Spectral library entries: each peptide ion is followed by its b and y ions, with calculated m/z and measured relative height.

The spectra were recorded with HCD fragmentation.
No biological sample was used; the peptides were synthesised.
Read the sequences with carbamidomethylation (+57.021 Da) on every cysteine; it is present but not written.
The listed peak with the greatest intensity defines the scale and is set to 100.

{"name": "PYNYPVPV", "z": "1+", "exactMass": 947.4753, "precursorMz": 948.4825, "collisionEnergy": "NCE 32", "mz": [215.14, 261.12, 314.21, 375.17, 411.26, 538.23, 574.32, 635.28, 734.35, 831.40], "intensity": [63, 31, 2, 100, 7, 36, 5, 25, 16, 3], "annotation": ["y2", "b2", "y3", "b3", "y4", "b4", "y5", "b5", "b6", "b7"]}

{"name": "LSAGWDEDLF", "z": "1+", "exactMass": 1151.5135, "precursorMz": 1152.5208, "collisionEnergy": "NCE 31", "mz": [201.12, 329.18, 515.26, 630.29, 759.33, 874.36], "intensity": [53, 46, 94, 91, 80, 100], "annotation": ["b2", "b4", "b5", "b6", "b7", "b8"]}

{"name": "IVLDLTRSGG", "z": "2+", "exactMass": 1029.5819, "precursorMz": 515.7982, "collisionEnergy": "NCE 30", "mz": [213.16, 326.24, 376.19, 409.72, 441.27, 477.24, 590.33, 705.35, 811.50, 818.44, 917.51], "intensity": [43, 2, 2, 3, 3, 10, 20, 34, 1, 100, 12], "annotation": ["b2", "b3", "y4", "y8^2", "b4", "y5", "y6", "y7", "b7", "y8", "y9"]}

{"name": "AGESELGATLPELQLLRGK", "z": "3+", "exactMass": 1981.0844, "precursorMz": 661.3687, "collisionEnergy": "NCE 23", "mz": [129.07, 258.11, 345.14, 474.18, 527.32, 583.87, 587.27, 634.39, 644.29, 669.91, 698.42, 715.33, 754.96, 819.48, 863.00, 927.52, 956.03, 1053.64], "intensity": [7, 11, 6, 10, 6, 5, 13, 11, 3, 14, 100, 2, 58, 20, 43, 5, 5, 5], "annotation": ["b2", "b3", "b4", "b5", "y9^2", "y10^2", "b6", "y11^2", "b7", "y12^2", "y13^2", "b8", "y14^2", "y15^2", "y16^2", "y17^2", "y18^2", "y9"]}

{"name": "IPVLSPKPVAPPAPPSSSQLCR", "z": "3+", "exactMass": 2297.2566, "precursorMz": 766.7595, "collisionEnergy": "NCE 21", "mz": [516.25, 550.35, 598.87, 634.39, 648.82, 682.92, 894.97, 934.44, 938.49, 995.03, 1002.63, 1031.49, 1044.57, 1102.53, 1199.58, 1267.78], "intensity": [100, 9, 3, 33, 52, 6, 6, 9, 3, 3, 21, 21, 6, 3, 6, 24], "annotation": ["y9^2", "b11^2", "b12^2", "b13^2", "y12^2", "b14^2", "y17^2", "y8", "y18^2", "y19^2", "b10", "y9", "y20^2", "y10", "y11", "b13"]}

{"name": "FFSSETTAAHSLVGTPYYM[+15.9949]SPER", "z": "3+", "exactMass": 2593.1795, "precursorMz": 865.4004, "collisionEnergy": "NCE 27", "mz": [175.12, 295.14, 382.18, 401.21, 488.25, 529.73, 580.26, 635.28, 718.35, 768.87, 798.35, 961.41, 998.98, 1058.46, 1063.50, 1107.01, 1150.53, 1159.51, 1216.53, 1279.60, 1315.60, 1428.68, 1536.73], "intensity": [12, 62, 20, 5, 12, 100, 10, 15, 8, 5, 20, 18, 10, 98, 8, 15, 65, 8, 45, 12, 12, 8, 10], "annotation": ["y1", "b2", "b3", "y3", "y4", "y8^2", "y9^2", "y5", "b14^2", "b15^2", "y6", "y7", "y18^2", "y8", "y19^2", "y20^2", "y21^2", "y9", "y10", "b12", "y11", "y12", "b15"]}